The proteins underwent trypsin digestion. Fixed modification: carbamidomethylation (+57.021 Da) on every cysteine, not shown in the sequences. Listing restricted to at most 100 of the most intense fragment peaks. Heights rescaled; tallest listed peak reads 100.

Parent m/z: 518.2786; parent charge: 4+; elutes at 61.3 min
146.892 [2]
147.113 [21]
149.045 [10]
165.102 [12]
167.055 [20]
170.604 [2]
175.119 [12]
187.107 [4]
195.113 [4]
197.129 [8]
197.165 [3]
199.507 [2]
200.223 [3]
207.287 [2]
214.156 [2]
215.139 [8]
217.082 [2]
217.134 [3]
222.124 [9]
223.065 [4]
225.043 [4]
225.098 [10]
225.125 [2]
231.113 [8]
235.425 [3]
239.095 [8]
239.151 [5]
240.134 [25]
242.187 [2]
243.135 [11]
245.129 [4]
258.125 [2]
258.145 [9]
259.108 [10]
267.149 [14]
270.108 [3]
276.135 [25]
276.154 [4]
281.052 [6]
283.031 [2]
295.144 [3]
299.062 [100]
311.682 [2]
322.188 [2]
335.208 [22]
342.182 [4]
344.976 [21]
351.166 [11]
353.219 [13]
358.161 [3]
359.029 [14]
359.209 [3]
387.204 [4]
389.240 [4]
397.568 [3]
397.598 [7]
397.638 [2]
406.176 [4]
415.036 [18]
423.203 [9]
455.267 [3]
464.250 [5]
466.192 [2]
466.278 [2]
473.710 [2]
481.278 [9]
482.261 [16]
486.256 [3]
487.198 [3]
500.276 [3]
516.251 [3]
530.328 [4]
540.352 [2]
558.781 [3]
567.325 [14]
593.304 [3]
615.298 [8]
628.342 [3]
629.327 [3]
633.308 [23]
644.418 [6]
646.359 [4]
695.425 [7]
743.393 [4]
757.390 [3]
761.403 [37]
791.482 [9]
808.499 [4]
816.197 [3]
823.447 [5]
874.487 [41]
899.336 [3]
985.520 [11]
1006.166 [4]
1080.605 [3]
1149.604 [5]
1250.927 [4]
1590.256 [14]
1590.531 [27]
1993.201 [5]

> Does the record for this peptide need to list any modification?
None to report.

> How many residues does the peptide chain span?
The peptide is 16 residues long.

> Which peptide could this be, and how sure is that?
QKLEFQFFQIKDELEK (99%)

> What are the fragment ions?
874.487,y7
761.403,y6
240.134,b2-NH3
633.308,y5
147.113,y1
482.261,b4-NH3
353.219,b3-NH3
985.520,y8-NH3
481.278,b4-H2O
423.203,int(FQF)
258.145,y2-H2O
615.298,y5-H2O
239.151,b2-H2O
1149.604,y9
276.154,y2
389.240,y3
743.393,y6-H2O
646.359,b5
500.276,y4-H2O
629.327,b5-NH3
757.390,b6-NH3
358.161,int(DEL)
628.342,b5-H2O
486.256,int(IKDE)

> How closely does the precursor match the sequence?
By calculation the m/z is 518.2781, which means an error of +0.9 ppm.

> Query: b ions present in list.
b5.